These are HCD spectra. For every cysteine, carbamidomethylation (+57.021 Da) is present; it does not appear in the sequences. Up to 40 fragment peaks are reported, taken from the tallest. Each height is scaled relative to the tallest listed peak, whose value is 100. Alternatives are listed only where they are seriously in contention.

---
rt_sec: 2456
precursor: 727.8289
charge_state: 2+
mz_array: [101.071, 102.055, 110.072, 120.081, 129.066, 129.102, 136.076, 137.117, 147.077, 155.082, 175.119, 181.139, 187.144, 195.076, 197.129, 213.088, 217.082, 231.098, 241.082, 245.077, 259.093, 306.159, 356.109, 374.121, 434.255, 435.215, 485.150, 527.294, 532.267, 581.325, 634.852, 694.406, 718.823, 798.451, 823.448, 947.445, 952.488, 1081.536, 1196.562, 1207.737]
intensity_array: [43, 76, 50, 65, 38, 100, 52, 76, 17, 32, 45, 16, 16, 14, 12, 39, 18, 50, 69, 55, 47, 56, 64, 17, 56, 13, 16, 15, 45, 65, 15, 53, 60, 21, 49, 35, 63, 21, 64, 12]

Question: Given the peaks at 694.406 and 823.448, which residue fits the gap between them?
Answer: Here the gap is 129.042, a match for glutamate (E) with its residue mass of 129.043.

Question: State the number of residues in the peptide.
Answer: Number of residues: 11.

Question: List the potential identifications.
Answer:
- EEDEEELFKMR 99%

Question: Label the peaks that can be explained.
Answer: a1 (102.055), b2-H2O (241.082), y4 (581.325), Imm-F (120.081), y9 (1196.562), b3-H2O (356.109), y7 (952.488), precursor-H2O(2+) (718.823), y2 (306.159), y3 (434.255), int. ED (245.077), y5 (694.406), a2 (231.098), y6 (823.448), b2 (259.093), y8-H2O(2+) (532.267), y1 (175.119), y8 (1081.536), int. ED-CO (217.082), b3 (374.121), b4-H2O (485.150)

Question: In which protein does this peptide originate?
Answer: Ran-specific GTPase-activating protein (RANBP1, P43487), residues 42 to 52.

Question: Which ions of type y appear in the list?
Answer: y1, y2, y3, y4, y5, y6, y7, y8 and y9.

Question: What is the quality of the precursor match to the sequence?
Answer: Theoretical m/z 727.8270; mass error +2.6 ppm.